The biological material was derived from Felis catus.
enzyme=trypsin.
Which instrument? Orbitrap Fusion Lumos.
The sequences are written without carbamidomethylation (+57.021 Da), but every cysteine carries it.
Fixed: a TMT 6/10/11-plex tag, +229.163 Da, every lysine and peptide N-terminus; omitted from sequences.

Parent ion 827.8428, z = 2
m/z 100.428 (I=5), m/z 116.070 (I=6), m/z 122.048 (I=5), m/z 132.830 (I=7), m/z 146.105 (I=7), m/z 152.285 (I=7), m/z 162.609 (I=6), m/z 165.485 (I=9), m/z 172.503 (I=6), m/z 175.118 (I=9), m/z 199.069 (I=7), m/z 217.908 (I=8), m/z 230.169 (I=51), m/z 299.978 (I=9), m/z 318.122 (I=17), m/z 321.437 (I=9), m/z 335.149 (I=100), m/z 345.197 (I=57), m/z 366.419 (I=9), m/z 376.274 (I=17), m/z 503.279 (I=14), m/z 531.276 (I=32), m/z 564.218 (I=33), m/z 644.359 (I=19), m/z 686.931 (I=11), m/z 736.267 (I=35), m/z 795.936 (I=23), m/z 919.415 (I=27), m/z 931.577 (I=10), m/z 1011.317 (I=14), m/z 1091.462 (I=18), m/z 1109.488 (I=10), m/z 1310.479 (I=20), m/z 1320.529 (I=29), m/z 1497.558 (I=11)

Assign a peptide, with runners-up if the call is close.
- DWLCDGDNDCR (almost certain)

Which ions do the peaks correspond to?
{"y2": 335.149, "b1": 345.197, "whole tag": 230.169, "y6": 736.267, "y4": 564.218, "b2": 531.276, "b9": 1320.529, "b5": 919.415, "y10": 1310.479, "b3": 644.359, "b7": 1091.462, "y2-NH3": 318.122, "a2": 503.279, "y8": 1011.317, "y1": 175.118}

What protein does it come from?
EGF-like domain-containing protein (LRP2, A0ABI8A380), residues 1285 to 1295.

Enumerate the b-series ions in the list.
b1, b2, b3, b5, b7 and b9.